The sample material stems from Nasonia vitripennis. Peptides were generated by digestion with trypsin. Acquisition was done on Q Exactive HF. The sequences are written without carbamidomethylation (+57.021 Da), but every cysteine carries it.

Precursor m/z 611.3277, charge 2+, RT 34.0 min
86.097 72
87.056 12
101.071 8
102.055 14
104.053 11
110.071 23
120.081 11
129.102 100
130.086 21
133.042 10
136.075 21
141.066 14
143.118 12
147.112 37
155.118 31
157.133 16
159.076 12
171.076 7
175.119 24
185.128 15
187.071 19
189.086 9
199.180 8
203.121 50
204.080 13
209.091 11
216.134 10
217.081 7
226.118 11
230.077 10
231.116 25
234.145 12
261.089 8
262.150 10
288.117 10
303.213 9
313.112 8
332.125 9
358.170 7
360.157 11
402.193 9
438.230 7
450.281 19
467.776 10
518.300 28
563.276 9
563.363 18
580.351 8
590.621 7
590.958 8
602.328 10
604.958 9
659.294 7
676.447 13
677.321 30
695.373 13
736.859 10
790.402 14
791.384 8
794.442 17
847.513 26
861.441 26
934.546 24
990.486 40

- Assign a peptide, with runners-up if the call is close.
  * ADTSGNLIFRK [probable]

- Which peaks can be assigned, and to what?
  m/z 147.11: y1
m/z 303.21: y2
m/z 450.28: y3
m/z 563.36: y4
m/z 676.45: y5
m/z 847.51: y7
m/z 934.55: y8
m/z 467.78: y8++
m/z 518.30: y9++
m/z 187.07: b2
m/z 288.12: b3
m/z 659.29: b7
m/z 129.10: y1-H2O
m/z 130.09: y1-NH3
m/z 159.08: a2
m/z 602.33: prec-H2O++
m/z 86.10: imm L/I
m/z 87.06: imm N
m/z 120.08: imm F

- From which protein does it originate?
  Succinyl-CoA:3-ketoacid-coenzyme A transferase (A0A7M7LMG6), residues 233 to 243.

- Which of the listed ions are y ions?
  y1, y2, y3, y4, y5, y7, y8 and y9.